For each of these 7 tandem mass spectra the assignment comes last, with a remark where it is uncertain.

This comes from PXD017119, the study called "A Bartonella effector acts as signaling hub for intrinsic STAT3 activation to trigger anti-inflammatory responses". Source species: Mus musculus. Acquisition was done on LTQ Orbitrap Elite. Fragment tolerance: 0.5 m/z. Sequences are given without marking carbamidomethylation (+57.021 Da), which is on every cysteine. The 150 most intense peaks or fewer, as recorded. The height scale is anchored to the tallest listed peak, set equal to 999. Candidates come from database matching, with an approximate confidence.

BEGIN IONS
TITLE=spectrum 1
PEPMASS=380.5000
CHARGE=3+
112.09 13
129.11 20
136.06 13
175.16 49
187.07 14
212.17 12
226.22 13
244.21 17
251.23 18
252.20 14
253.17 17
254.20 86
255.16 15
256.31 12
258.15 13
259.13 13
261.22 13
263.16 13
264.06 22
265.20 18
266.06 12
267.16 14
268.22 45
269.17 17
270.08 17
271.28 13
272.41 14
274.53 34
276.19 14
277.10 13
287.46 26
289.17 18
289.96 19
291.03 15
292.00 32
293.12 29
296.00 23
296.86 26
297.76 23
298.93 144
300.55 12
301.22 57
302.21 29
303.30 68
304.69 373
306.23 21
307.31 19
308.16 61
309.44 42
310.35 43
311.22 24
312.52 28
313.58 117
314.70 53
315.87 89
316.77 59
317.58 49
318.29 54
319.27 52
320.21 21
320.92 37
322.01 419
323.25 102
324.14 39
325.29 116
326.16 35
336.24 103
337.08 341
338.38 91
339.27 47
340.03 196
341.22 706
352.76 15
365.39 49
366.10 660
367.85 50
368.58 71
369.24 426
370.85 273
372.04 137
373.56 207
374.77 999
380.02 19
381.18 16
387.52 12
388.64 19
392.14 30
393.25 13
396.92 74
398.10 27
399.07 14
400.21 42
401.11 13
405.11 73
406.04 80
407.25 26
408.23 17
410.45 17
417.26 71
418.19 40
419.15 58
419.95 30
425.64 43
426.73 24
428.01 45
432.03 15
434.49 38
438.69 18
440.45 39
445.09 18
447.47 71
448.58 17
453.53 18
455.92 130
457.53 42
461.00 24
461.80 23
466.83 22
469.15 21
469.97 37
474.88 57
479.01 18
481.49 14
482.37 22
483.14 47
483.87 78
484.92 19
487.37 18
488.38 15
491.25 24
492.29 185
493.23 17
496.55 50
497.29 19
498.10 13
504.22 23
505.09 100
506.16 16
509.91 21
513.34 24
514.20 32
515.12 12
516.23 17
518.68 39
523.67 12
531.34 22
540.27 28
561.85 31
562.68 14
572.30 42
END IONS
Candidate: unknown

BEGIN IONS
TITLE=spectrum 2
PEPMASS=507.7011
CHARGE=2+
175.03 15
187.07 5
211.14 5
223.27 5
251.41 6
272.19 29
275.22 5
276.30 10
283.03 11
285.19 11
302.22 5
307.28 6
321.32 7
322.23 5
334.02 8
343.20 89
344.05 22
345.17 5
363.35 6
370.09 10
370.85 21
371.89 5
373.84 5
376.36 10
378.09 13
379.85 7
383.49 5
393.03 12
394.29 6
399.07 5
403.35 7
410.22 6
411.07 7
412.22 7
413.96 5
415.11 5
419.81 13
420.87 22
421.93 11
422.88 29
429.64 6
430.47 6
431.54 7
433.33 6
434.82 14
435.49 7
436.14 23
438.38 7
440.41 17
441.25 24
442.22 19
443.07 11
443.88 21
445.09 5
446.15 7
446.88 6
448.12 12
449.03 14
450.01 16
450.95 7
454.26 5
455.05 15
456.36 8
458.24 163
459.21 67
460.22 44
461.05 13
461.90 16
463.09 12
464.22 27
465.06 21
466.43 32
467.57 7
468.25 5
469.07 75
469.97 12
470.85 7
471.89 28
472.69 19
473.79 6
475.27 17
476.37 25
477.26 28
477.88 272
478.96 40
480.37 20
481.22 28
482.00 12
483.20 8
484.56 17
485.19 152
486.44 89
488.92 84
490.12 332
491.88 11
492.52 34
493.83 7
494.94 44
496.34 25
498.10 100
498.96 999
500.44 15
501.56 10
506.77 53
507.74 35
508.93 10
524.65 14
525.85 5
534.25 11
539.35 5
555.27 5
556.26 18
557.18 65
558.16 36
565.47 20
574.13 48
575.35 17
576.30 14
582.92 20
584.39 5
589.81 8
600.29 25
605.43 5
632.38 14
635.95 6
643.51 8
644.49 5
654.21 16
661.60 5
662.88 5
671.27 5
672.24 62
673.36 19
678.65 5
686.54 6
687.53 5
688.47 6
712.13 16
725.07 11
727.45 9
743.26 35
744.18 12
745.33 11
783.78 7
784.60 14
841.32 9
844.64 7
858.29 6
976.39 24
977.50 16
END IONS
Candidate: DRADQSS[+79.9663]R
Certainty: moderate
Not ruled out: DRADQS[+79.9663]SR (very weak)
Matched peaks, assuming the first: 272.19: b2; 343.20: b3; 458.24: b4; 498.96: precursor-H2O++; 557.18: y4; 574.13: y5-H3PO4; 672.24: y5; 673.36: y5 M+1; 743.26: y6; 744.18: y6 M+1

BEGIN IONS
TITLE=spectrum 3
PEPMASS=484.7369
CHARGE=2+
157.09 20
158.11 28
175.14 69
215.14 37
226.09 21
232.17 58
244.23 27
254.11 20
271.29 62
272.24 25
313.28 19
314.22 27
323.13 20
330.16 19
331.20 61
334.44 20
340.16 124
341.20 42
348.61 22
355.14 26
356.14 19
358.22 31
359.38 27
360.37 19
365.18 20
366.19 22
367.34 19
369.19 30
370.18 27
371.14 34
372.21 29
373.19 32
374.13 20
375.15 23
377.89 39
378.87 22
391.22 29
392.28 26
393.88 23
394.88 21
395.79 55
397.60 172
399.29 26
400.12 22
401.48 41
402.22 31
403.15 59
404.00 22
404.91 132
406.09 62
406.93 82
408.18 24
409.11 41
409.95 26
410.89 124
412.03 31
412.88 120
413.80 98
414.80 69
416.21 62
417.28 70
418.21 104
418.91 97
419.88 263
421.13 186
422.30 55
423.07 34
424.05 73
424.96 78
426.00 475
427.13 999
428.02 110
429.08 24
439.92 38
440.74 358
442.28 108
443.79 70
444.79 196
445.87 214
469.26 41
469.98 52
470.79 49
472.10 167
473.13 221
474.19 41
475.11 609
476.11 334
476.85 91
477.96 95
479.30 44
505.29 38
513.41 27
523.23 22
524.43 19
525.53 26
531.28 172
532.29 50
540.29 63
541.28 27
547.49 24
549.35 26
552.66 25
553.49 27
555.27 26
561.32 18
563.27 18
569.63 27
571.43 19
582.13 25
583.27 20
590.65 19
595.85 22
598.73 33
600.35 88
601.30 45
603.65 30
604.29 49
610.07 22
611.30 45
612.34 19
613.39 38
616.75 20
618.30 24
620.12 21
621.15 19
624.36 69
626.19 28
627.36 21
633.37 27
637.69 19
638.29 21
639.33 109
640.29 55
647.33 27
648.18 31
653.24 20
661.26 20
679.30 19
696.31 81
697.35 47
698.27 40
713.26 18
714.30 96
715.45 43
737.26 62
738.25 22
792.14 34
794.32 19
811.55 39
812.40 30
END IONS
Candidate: RNSS[+79.9663]LVGR
Certainty: moderate
Not ruled out: RNS[+79.9663]SLVGR (very weak)
Matched peaks, assuming the first: 175.14: y1; 232.17: y2; 331.20: y3; 340.16: b3-H2O; 358.22: b3; 406.93: y7++; 427.13: b4-H3PO4; 428.02: b4-H3PO4 M+1; 540.29: b5-H3PO4; 541.28: b5-H3PO4 M+1; 600.35: y6-H3PO4; 601.30: y6-H3PO4 M+1; 611.30: y5; 612.34: y5 M+1; 638.29: b5; 639.33: b6-H3PO4; 640.29: b6-H3PO4 M+1; 696.31: b7-H3PO4; 697.35: b7-H3PO4 M+1; 714.30: y7-H3PO4; 715.45: y7-H3PO4 M+1; 737.26: b6; 738.25: b6 M+1

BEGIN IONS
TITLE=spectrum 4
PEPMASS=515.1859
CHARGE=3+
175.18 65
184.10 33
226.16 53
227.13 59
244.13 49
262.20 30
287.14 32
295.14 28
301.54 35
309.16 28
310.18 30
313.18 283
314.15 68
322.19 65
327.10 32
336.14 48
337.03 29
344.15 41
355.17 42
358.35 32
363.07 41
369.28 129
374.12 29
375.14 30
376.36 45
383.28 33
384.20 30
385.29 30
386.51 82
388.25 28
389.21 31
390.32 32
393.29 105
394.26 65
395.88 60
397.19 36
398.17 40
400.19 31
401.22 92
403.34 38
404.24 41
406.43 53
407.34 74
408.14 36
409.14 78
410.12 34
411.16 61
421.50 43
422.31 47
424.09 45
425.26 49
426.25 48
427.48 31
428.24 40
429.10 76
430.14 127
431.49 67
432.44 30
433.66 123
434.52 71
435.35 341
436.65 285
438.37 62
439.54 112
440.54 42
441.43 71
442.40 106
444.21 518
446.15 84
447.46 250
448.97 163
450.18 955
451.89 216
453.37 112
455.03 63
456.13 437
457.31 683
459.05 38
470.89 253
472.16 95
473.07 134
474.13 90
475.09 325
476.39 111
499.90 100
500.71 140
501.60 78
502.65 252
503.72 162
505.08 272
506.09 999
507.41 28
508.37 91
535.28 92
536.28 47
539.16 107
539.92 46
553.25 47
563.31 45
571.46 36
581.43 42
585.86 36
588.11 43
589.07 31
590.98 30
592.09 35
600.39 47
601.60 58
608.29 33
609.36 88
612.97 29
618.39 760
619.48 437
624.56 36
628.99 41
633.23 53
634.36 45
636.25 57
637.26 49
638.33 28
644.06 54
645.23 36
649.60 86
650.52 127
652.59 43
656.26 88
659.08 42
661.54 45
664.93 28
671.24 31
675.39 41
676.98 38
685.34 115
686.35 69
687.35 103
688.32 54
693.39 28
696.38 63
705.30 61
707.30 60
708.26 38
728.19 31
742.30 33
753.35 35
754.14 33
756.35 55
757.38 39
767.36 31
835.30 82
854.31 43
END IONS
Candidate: CM[+15.9949]TPLS[+79.9663]DDHDEK
Certainty: moderate
Not ruled out: CM[+15.9949]T[+79.9663]PLSDDHDEK (very weak)
Matched peaks, assuming the first: 409.14: b3; 470.89: y8-H3PO4++; 499.90: b8-H2O++; 506.09: b4; 650.52: b11-H3PO4++

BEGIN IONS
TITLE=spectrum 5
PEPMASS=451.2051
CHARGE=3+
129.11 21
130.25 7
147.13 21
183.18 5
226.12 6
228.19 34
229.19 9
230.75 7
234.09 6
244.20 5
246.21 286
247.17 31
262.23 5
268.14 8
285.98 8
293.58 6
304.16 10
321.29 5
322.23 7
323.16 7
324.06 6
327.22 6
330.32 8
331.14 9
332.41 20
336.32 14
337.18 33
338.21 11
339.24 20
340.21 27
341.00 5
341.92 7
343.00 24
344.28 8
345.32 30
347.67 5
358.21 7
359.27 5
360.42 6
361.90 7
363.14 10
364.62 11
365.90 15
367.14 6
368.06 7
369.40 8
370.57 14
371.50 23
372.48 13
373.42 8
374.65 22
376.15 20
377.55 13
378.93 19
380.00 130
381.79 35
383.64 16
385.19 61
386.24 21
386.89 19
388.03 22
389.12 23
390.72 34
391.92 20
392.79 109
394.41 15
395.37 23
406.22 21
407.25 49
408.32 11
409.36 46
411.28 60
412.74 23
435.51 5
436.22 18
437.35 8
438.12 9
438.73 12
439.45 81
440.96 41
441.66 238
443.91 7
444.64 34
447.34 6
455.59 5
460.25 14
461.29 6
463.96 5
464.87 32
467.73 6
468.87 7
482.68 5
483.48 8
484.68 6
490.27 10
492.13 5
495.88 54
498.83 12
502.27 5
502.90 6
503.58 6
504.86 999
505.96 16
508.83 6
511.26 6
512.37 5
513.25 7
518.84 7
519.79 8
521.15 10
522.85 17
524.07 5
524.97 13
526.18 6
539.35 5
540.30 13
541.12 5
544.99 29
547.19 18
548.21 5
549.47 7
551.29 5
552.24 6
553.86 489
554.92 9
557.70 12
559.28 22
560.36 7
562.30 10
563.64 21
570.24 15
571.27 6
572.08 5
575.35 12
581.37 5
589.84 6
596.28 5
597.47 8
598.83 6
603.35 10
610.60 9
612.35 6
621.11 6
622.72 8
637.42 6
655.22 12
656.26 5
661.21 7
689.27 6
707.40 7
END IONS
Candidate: RS[+79.9663]VSASHEGDVK
Certainty: weak
Not ruled out: RSVSAS[+79.9663]HEGDVK (very weak); RSVS[+79.9663]ASHEGDVK (very weak)
Matched peaks, assuming the first: 147.13: y1; 228.19: y2-H2O; 246.21: y2; 504.86: b10-H3PO4++; 553.86: b10++

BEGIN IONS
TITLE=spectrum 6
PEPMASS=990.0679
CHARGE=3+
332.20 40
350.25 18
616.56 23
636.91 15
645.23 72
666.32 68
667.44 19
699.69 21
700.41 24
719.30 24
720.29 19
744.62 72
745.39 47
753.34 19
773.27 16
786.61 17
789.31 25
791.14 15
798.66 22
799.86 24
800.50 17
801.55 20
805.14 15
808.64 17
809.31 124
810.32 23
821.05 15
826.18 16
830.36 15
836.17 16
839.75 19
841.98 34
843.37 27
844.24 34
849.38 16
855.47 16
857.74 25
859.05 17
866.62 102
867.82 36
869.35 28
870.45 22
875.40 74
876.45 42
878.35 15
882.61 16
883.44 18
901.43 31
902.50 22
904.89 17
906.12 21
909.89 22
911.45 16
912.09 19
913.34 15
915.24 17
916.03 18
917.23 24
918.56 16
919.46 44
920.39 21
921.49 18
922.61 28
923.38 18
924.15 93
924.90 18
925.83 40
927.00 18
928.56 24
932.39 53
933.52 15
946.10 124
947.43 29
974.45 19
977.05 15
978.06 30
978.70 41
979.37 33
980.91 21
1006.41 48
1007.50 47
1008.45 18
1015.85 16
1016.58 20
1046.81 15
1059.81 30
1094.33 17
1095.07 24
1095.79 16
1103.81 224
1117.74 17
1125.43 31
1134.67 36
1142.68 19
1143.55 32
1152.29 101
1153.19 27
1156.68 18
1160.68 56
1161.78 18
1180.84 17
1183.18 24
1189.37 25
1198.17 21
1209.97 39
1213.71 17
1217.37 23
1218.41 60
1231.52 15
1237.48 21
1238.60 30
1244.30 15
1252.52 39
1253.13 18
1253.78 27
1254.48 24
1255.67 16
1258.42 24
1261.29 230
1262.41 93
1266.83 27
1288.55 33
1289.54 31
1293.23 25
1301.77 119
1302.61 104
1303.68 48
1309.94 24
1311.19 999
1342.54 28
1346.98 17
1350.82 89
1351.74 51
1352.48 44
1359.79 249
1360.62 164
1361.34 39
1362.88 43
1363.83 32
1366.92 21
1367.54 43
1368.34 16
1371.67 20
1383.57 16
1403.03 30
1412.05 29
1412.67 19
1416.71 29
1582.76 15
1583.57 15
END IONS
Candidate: HIVSNDSS[+79.9663]DSDDEAQGPKGTENEEAEK
Certainty: weak
Not ruled out: HIVSNDSSDS[+79.9663]DDEAQGPKGTENEEAEK (very weak); HIVSNDS[+79.9663]SDSDDEAQGPKGTENEEAEK (very weak)
Matched peaks, assuming the first: 332.20: b3-H2O; 666.32: b6; 667.44: b6 M+1; 719.30: y6; 809.31: y15++; 866.62: y16++; 924.15: y17++; 1006.41: y9; 1134.67: y10; 1152.29: y21++; 1198.17: b23-H3PO4++; 1237.48: b11; 1254.48: b12-H3PO4; 1255.67: b12-H3PO4 M+1; 1261.29: y24-H3PO4++; 1288.55: y12; 1289.54: y12 M+1; 1350.82: y25-H2O++; 1352.48: b12; 1359.79: y25++; 1416.71: y13

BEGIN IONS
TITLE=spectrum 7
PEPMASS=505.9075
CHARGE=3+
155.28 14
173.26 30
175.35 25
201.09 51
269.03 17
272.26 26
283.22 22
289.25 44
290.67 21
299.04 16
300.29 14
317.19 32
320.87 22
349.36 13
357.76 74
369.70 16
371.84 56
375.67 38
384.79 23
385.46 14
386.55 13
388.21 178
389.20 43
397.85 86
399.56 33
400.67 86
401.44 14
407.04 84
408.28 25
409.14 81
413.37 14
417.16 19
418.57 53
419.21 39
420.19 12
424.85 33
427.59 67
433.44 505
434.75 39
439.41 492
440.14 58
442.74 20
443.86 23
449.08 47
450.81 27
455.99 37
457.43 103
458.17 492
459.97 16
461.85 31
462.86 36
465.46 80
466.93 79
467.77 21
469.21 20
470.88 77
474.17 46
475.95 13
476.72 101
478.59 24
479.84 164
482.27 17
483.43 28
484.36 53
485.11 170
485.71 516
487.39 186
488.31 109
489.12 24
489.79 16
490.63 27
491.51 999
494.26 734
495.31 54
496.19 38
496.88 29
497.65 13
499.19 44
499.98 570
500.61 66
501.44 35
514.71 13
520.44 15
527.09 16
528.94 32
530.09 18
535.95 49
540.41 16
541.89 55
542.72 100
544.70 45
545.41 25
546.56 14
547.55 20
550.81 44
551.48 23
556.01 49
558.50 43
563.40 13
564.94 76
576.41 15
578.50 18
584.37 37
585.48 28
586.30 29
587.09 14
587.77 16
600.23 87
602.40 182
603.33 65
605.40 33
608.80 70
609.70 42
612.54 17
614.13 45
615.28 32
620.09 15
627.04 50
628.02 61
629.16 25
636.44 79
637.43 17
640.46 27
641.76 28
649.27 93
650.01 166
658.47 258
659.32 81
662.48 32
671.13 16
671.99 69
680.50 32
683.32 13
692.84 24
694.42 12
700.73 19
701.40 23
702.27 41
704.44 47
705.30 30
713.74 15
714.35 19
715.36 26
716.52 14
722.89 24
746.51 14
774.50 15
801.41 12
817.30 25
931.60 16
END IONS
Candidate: LFIGGLNT[+79.9663]ETNEK
Certainty: strong
Matched peaks: 409.14: y7-H3PO4++; 458.17: y7++; 491.51: y4; 494.26: y9-H3PO4++; 499.98: precursor-H2O+++; 602.40: y5-H2O; 715.36: b7; 716.52: b7 M+1